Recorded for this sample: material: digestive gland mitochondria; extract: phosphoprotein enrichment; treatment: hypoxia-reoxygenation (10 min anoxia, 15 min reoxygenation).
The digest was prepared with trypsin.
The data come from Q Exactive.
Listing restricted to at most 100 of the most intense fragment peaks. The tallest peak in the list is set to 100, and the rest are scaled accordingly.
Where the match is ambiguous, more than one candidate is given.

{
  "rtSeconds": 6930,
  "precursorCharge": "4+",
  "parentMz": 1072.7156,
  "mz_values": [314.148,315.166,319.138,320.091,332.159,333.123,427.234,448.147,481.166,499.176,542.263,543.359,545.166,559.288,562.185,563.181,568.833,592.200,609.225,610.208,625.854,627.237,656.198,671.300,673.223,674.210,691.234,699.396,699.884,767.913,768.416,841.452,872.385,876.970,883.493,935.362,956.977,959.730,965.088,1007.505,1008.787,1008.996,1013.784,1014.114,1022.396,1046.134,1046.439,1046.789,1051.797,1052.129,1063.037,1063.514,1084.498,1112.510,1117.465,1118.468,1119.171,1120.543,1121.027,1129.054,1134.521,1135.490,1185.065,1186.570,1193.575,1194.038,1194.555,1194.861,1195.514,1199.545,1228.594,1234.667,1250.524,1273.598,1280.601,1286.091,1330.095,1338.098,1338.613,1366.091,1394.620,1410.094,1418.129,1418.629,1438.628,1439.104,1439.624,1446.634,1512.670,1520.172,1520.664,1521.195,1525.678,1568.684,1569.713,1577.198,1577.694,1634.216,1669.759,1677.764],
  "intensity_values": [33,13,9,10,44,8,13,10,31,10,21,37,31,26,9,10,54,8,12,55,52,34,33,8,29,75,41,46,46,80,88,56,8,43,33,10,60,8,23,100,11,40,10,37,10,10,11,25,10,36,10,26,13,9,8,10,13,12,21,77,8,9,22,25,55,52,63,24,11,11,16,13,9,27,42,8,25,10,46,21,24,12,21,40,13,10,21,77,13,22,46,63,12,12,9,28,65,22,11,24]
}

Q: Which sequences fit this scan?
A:
  GAGM[Oxidation]DNEPFSINFGC[Carbamidomethyl]DC[Propionamide]ENETC[Carbamidomethyl]AFHFNPRPNEGVVIR (90%)

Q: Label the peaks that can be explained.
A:
314.148,internal-PFS-H2O
315.166,internal-SIN
319.138,internal-NFG
320.091,internal-GM[Oxidation]D
332.159,internal-PFS
333.123,b4
448.147,b5
543.359,y5
545.166,b6-NH3
559.288,internal-PFSIN
562.185,b6
568.833,y10^2
625.854,y11^2
627.237,b7-CH4SO
673.223,b7-H2O
674.210,b7-NH3
691.234,b7
699.396,y12^2
767.913,y13^2
768.416,y13^2 M+1
841.452,y14^2
876.970,y15^2
883.493,y8
935.362,b9
956.977,y16^2
1007.505,y17^2
1013.784,y25^3
1022.396,b10
1051.797,y26^3
1052.129,y26^3 M+1
1063.037,y18-H2O^2
1063.514,y18-NH3^2
1117.465,b11-H2O
1118.468,b11-NH3
1120.543,y19-NH3^2
1129.054,y19^2
1135.490,b11
1185.065,y20-NH3^2
1193.575,y20^2
1280.601,y21^2
1338.098,y22^2
1418.129,y23^2
1418.629,y23^2 M+1
1446.634,y24^2
1520.172,y25^2
1520.664,y25^2 M+1
1568.684,y26-NH3^2
1577.198,y26^2
1577.694,y26^2 M+1

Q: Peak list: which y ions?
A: y5, y8, y10, y11, y12, y13, y14, y15, y16, y17, y19, y20, y21, y22, y23, y24, y25 and y26.